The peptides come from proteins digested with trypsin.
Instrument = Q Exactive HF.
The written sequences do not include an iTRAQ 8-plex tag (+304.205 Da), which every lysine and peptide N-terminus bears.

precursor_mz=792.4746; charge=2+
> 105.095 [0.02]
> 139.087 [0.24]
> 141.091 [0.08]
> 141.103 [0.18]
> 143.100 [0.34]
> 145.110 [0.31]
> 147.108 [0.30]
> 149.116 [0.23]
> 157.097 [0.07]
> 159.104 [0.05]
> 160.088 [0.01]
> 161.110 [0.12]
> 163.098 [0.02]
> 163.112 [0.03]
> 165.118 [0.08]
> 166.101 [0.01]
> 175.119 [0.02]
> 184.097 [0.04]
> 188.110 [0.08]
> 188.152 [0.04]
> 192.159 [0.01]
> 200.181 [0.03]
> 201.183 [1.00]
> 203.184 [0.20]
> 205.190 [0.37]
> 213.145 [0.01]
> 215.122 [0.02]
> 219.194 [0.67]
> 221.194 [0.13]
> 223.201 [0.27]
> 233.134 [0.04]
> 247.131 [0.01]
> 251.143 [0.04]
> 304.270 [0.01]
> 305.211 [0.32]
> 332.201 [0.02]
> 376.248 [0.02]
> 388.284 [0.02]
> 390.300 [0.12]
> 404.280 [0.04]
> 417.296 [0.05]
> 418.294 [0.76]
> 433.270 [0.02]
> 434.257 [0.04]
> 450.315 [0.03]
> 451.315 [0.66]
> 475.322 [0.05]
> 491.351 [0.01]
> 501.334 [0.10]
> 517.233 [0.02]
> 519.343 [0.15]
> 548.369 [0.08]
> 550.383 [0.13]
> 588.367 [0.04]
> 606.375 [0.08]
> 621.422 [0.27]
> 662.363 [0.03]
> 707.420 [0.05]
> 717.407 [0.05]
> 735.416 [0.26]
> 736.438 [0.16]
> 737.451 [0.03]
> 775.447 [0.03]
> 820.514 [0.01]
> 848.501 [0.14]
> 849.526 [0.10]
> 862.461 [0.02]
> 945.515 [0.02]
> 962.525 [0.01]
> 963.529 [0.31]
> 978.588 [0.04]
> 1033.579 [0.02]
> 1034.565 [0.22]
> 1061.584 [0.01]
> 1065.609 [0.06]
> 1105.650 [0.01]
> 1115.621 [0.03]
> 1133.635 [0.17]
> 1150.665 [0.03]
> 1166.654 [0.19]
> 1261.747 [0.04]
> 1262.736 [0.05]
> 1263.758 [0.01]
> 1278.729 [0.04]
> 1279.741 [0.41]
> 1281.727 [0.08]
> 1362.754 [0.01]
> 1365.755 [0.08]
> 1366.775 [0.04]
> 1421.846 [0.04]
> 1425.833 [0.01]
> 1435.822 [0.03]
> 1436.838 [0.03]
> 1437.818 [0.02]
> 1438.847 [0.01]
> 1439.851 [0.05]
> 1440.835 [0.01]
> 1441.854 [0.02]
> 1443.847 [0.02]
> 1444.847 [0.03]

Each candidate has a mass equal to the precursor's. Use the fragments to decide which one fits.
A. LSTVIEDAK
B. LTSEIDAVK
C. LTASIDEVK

Best fit: B

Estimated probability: 0.99
Ion assignments: 418.294: b1, 451.315: y1, 305.211: intact tag, 963.529: b6, 621.422: y3, 735.416: b4, 1034.565: b7, 1166.654: y8, 1133.635: b8, 519.343: b2, 848.501: b5, 550.383: y2, 390.300: a1, 501.334: b2-H2O, 849.526: y5, 606.375: b3, 1065.609: y7, 717.407: b4-H2O, 707.420: a4, 588.367: b3-H2O, 1115.621: b8-H2O, 945.515: b6-H2O, 491.351: a2